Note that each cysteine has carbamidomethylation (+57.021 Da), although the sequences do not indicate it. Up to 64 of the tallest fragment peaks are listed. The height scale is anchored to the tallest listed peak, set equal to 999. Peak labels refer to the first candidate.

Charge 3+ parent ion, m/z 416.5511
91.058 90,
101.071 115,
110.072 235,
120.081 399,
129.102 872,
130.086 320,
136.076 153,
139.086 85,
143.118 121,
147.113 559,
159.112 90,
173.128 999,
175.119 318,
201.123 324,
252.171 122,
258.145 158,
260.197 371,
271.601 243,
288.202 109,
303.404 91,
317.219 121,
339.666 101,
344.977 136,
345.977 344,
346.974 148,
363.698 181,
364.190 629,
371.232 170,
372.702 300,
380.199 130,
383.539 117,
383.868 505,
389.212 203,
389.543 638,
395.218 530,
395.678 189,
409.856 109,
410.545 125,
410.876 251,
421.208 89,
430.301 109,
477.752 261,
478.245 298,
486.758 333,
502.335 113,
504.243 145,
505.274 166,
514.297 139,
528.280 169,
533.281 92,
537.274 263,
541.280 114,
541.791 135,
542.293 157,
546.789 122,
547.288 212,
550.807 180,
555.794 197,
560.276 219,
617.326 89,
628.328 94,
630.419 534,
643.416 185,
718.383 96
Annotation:
mz,ion
129.102,y(1)-H2O
147.113,y(1)
395.218,p-CH4SO+++
260.197,y(2)
486.758,y(8)++
130.086,y(1)-NH3
478.245,y(8)-NH3++
477.752,y(8)-H2O++
410.876,p-NH3+++
271.601,b(4)++
550.807,y(9)++
542.293,y(9)-NH3++
136.076,imm(Y)
410.545,p-H2O+++
317.219,y(3)
430.301,y(4)
159.112,y(3)++
421.208,y(7)-H2O++
Match: M(+15.99)KLDYILGLK, carrying a calcium ion in place of two protons (+37.947 Da) at an undetermined site
How sure: 90%
Protein match: Small ribosomal subunit protein uS4 (RPS9, P46781)
Protein positions: 92-101
Organism: Homo sapiens

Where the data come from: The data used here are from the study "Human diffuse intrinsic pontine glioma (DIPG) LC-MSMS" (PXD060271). Sampled organism(s): Homo sapiens. Digest: trypsin. The spectra come from Q Exactive HF, and fragmentation was by HCD.